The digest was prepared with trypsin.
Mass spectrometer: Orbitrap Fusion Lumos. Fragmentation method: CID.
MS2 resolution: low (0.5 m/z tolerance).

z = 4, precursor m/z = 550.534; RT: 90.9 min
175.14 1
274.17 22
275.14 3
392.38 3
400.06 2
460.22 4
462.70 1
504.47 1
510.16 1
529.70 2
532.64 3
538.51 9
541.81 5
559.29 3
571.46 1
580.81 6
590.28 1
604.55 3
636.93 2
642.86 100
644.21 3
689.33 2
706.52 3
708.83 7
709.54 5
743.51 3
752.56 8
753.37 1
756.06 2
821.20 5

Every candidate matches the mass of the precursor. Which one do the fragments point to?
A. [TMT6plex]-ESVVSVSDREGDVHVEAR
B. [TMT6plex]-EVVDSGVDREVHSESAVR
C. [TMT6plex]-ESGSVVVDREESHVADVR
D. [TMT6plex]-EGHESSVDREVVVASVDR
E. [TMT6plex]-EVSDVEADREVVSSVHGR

Candidate C. The b and y ions that match come to 2 for A, 6 for B, 18 for C, 4 for D and 2 for E.

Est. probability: 99%
Annotated peaks: y(2) 274.17; y(7) 2+ 392.38; y(4) 460.22; y(5) 559.29; b(4) 590.28; b(16) 3+ 642.86; b(10) 2+ 644.21; b(5) 689.33; y(12) 2+ 706.52; b(11) 2+ 708.83; b(12)-H2O 2+ 743.51; b(12) 2+ 752.56; b(13) 2+ 821.20